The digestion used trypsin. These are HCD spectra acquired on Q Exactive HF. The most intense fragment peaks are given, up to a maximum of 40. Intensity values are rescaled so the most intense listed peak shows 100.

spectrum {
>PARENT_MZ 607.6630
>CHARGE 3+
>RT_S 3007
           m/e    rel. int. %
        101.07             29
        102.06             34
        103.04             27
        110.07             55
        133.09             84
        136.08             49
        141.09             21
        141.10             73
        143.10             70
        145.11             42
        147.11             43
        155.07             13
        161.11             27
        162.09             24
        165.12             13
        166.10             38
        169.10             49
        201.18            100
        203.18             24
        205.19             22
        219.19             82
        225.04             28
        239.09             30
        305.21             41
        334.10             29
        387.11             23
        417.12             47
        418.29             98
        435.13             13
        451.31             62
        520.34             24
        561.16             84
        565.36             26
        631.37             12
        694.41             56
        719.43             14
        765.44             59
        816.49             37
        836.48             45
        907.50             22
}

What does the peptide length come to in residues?
11 residues long.

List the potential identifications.
1. (+304.21)-IFEAAAPAQS(+79.97)K(+304.21) (prob. 99%)

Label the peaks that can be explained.
y1 at 451.31 | b1 at 418.29 | b2 at 565.36 | b3 at 694.41 | b4 at 765.44 | b5 at 836.48 | b6 at 907.50 | y2-H3PO4 at 520.34 | y4-H3PO4 at 719.43 | y5-H3PO4 at 816.49 | Imm-Q at 101.07 | Imm-E at 102.06

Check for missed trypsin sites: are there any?
No missed sites.

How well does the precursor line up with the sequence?
The calculated value is m/z 607.6638, and the resulting error is -1.3 ppm.

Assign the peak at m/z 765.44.
m/z 765.44 represents b4, namely the first 4 residues (IFEA), charge 1+.